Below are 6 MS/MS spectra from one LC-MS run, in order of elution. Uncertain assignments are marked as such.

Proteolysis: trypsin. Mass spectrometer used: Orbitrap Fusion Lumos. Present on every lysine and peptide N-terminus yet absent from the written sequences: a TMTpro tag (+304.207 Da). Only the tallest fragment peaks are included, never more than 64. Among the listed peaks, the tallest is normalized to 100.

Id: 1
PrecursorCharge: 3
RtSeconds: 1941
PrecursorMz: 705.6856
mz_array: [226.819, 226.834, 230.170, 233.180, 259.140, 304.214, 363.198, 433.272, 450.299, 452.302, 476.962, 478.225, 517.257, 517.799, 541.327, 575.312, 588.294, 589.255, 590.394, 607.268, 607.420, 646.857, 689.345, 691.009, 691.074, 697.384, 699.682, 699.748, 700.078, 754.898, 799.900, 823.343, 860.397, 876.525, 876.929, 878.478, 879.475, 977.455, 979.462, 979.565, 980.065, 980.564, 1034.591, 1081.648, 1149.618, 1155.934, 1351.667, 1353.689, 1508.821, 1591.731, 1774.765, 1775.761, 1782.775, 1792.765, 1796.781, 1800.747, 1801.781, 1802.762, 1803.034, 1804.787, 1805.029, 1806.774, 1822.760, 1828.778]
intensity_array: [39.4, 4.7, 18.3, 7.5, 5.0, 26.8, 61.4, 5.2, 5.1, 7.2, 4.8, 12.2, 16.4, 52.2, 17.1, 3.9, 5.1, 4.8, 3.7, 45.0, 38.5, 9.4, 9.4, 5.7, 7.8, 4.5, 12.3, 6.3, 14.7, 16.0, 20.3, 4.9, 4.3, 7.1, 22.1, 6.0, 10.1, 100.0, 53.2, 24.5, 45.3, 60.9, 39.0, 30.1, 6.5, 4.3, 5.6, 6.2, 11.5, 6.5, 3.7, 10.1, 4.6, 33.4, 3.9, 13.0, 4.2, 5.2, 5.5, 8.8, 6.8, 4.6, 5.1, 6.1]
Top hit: D(-18.01)DATGNKTDEDSTR
Probability: 45%
Runners-up: DD(-18.01)ATGNKTDEDSTR [45%]
Marked peaks (first sequence): 259.140 y2-17, 363.198 y3, 478.225 y4, 517.257 b2, 588.294 b3, 589.255 y5-18, 607.268 y5, 646.857 b7^2, 689.345 b4, 697.384 b8^2, 699.682 p-18^3, 754.898 b9^2, 799.900 y12^2, 823.343 y7, 876.929 b11^2, 1351.667 y9-18

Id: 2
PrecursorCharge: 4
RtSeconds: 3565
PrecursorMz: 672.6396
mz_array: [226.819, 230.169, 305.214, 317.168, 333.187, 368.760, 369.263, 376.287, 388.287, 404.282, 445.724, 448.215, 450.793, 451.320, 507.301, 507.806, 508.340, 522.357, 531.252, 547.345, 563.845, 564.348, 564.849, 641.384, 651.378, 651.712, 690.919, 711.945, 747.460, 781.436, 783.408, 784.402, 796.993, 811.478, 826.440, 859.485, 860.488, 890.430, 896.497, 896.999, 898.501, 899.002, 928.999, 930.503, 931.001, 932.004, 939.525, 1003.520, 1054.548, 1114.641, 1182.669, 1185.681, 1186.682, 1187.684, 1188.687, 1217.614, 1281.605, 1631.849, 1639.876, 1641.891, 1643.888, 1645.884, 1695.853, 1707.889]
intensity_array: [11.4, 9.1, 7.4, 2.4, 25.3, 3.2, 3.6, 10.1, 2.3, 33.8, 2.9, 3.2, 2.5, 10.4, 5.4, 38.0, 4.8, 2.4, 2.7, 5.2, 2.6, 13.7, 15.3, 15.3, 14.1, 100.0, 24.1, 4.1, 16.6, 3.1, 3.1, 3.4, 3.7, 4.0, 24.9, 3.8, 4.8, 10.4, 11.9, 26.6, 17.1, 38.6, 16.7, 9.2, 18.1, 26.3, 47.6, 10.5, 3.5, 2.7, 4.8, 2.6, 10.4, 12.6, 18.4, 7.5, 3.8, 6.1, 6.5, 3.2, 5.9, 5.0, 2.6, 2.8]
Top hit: IKGADSTVLVQGEN(+0.98)GTGK
Probability: 80%
Runners-up: another sequence or form [20%]
Marked peaks: 305.214 cleaved tag, 451.320 y1, 508.340 y2, 547.345 b5^2, 641.384 b7^2, 690.919 b8^2, 747.460 b9^2, 781.436 y5, 796.993 b10^2

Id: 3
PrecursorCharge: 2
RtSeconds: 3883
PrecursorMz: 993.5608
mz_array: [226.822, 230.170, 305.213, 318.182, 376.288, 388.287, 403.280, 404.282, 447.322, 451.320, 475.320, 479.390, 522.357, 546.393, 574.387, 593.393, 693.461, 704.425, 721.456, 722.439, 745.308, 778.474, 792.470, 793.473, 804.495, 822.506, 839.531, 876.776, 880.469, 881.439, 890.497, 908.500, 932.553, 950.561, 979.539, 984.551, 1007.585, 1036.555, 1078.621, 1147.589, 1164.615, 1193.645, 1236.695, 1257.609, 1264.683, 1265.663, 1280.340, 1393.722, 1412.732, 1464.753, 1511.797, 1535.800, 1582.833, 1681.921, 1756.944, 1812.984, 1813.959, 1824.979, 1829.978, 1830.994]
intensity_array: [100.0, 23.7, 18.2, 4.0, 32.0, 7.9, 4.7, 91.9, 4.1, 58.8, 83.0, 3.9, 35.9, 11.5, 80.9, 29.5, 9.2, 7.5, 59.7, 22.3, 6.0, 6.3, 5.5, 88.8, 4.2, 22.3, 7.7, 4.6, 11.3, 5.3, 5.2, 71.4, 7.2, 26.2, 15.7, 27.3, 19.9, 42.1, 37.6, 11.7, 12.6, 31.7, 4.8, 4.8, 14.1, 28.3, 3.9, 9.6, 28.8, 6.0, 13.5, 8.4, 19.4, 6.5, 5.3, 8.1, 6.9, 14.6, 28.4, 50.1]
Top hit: VAVFTQGAN(+0.98)AEAAK
Probability: 99%
Marked peaks: 305.213 cleaved tag, 318.182 internal AVF, 376.288 a1, 404.282 b1, 447.322 a2, 451.320 y1, 475.320 b2, 522.357 y2, 546.393 a3, 574.387 b3, 593.393 y3, 693.461 a4, 704.425 y4-18, 721.456 b4, 722.439 y4, 793.473 y5, 804.495 b5-18, 822.506 b5, 890.497 y6-18, 908.500 y6, 932.553 b6-18, 950.561 b6, 979.539 y7, 984.551 p-18^2, 1007.585 b7, 1036.555 y8, 1078.621 b8, 1147.589 y9-17, 1164.615 y9, 1193.645 b9, 1236.695 a10, 1264.683 b10, 1265.663 y10, 1393.722 b11, 1412.732 y11, 1464.753 b12, 1511.797 y12, 1535.800 b13, 1582.833 y13

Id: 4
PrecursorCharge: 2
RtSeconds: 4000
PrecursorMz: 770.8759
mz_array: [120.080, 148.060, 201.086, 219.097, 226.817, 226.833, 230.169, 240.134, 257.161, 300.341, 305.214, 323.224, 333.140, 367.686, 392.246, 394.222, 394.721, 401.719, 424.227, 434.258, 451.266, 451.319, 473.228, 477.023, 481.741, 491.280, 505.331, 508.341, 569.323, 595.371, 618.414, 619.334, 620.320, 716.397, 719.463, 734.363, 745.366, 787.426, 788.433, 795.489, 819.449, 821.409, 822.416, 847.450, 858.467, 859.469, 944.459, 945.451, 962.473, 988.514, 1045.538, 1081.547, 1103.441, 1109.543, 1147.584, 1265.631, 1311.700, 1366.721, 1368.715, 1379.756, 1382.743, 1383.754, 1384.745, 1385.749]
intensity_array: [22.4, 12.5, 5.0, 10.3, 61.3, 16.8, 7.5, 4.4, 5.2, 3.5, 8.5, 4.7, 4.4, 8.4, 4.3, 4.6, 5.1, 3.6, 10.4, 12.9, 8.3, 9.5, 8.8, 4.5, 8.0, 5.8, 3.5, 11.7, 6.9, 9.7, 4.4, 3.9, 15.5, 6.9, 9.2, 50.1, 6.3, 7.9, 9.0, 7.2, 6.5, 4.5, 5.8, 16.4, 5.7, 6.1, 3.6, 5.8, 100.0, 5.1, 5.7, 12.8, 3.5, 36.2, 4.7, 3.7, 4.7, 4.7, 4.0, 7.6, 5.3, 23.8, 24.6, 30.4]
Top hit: EGQ(+0.98)NLDFVGGAE
Probability: 80%
Runners-up: EGQN(+0.98)LDFVGGAE [20%]
Marked peaks (first sequence): 120.080 Imm-F, 148.060 y1, 201.086 y2-18, 219.097 y2, 305.214 cleaved tag, 333.140 y4, 434.258 b1, 491.280 b2, 620.320 b3, 734.363 b4, 819.449 a5, 847.450 b5, 944.459 b6-18, 945.451 b6-17, 962.473 b6, 1081.547 a7, 1109.543 b7, 1265.631 b9

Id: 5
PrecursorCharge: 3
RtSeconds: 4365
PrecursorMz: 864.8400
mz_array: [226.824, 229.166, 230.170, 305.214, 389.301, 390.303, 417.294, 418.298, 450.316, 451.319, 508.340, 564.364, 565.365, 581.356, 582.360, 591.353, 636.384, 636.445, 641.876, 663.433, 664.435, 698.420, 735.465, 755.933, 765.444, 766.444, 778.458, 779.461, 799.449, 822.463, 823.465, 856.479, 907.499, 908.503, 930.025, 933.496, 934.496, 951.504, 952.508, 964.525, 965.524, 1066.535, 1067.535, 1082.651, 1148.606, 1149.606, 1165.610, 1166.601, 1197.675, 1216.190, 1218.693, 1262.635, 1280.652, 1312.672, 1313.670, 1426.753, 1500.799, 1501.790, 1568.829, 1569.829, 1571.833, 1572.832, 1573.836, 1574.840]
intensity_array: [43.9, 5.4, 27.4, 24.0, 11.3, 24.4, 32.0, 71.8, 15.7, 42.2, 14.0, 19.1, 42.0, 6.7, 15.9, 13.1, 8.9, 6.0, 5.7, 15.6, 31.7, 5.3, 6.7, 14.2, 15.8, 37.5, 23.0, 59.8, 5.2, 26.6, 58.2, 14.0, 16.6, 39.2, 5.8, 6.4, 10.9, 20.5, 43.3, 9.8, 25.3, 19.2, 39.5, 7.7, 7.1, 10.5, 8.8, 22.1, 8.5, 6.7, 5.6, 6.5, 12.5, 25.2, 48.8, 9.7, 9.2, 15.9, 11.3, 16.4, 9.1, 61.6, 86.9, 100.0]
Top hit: SEIKDTIN(+0.98)SFLVQGK
Probability: 85%
Runners-up: another sequence or form [15%]
Marked peaks: 305.214 cleaved tag, 451.319 y1, 508.340 y2, 591.353 b5^2, 641.876 b6^2, 698.420 b7^2, 735.465 y4, 755.933 b8^2, 799.449 b9^2, 1082.651 y7, 1197.675 y8

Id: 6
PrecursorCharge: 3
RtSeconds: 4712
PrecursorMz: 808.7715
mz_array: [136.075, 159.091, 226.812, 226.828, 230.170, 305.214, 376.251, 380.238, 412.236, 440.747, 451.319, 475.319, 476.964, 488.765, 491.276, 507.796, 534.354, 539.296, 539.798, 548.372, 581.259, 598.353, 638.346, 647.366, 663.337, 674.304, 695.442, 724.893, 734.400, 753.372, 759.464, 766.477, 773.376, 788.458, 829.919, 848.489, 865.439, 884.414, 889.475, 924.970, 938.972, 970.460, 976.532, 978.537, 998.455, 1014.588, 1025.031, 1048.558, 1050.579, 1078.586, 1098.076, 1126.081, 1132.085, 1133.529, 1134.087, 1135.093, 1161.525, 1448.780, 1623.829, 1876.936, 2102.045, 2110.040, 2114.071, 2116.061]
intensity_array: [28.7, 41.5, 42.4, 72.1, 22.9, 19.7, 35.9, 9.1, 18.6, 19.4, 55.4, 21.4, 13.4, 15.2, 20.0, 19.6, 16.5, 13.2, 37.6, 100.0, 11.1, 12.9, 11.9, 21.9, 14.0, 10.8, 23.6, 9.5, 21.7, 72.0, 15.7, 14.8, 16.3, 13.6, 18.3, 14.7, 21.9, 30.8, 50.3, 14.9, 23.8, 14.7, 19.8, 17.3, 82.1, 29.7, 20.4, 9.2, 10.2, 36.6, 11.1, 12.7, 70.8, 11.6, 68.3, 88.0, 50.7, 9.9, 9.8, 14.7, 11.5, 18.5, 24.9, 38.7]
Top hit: no reliable match